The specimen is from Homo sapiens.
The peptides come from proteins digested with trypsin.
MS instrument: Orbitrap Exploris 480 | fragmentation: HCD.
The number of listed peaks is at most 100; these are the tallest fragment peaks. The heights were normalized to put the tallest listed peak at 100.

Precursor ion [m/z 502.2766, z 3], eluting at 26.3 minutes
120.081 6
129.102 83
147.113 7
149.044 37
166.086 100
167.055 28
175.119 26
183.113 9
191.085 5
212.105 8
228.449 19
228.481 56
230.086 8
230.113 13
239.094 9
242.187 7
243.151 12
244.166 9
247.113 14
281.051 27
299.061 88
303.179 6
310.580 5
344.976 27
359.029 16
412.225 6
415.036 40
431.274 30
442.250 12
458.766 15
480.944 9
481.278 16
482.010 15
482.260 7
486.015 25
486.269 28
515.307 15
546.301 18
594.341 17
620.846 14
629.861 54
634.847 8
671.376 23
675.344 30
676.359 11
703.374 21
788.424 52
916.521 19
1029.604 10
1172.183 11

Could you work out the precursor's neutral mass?
Applying (m/z − 1.00728) × 3 yields 1503.808 Da.

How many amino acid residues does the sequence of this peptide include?
13 residues.

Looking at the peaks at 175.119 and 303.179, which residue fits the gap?
The distance between the peaks is 128.060, which fits the residue mass of glutamine (Q), 128.059.

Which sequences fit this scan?
VM[Oxidation]AGTLKLEDKQR - 99%

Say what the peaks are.
175.12 -> y1, 183.11 -> b2-CH4SO, 212.11 -> internal AGT-H2O, 230.11 -> internal AGT, 247.11 -> b2, 303.18 -> y2, 431.27 -> y3, 458.77 -> y7++, 480.94 -> prec-CH4SO+++, 515.31 -> y8++, 546.30 -> y4, 594.34 -> y10++, 629.86 -> y11++, 671.38 -> y12-CH4SO++, 675.34 -> y5, 703.37 -> y12++, 788.42 -> y6, 916.52 -> y7, 1029.60 -> y8

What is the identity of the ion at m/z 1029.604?
The m/z 1029.604 peak is y8, meaning the last 8 residues (LKLEDKQR), charge 1+.

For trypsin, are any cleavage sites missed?
2, on the C-terminal side of K7 and K11.